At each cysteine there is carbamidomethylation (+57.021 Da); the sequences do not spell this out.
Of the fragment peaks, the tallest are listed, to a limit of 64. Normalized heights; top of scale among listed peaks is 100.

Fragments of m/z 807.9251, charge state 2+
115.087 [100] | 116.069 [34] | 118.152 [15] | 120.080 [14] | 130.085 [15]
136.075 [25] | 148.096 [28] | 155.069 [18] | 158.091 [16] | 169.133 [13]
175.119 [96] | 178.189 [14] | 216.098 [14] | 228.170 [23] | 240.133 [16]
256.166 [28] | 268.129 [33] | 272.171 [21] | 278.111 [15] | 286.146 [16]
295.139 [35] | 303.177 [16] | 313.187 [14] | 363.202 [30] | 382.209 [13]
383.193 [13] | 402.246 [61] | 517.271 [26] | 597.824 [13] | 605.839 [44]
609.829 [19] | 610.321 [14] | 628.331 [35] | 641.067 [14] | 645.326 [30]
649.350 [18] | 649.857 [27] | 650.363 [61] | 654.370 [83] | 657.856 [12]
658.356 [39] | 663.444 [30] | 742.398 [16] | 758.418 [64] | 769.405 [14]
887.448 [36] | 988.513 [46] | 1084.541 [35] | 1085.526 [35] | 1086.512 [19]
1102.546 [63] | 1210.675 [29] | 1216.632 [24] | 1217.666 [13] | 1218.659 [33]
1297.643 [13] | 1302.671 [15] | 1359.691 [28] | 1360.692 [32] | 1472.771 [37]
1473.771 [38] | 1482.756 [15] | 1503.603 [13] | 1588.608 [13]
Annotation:
- y1 +R, 175.119
- y2 +Q, 303.177
- y3 +V, 402.246
- y4 +D, 517.271
- y5 +Q, 645.326
- y6 +L, 758.418
- y7 +E, 887.448
- y8 +T, 988.513
- y9 +N, 1102.546
- y11 +SI, 1302.671
- y12 +G, 1359.691
- y13 +L, 1472.771
- b2 +[Dimethyl]-NL, 256.166
- b3 +G, 313.187
- y1-NH3, 158.091
- y2-NH3, 286.146
- y9-H2O, 1084.541
- y9-NH3, 1085.526
- b4-H2O, 382.209
- b4-NH3, 383.193
- b6-NH3, 610.321
- a1, 115.087
- a2, 228.170
- NT internal, 216.098
- y12 iso1, 1360.692
- y13 iso1, 1473.771
First choice: [Dimethyl]-NLGSINTELQDVQR
Posterior probability: 0.90
Modified residues: dimethylation on the N-terminus | Calculated mass: 1613.8373 Da | Intensity explained: 50% | Backbone bonds with an ion: 12 of 13 | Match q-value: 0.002 | From protein: Vesicle-trafficking protein SEC22b (Sec22b, O08547) | Residues: 134-147 | Organism: Mus musculus | Residues whose order the peaks leave open: S4-I5

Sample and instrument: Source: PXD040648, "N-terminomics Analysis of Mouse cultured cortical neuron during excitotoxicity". The sample was prepared from Mus musculus. Sample conditions: strain: C57BL/6; material: primary cortical neurons (embryonic, 7 days in vitro); medium: neurobasal medium with B27; extract: N-terminal peptide enrichment (TAILS); fraction: fraction 1. Enzyme used for proteolysis: trypsin. Instrument: LTQ Orbitrap, HCD.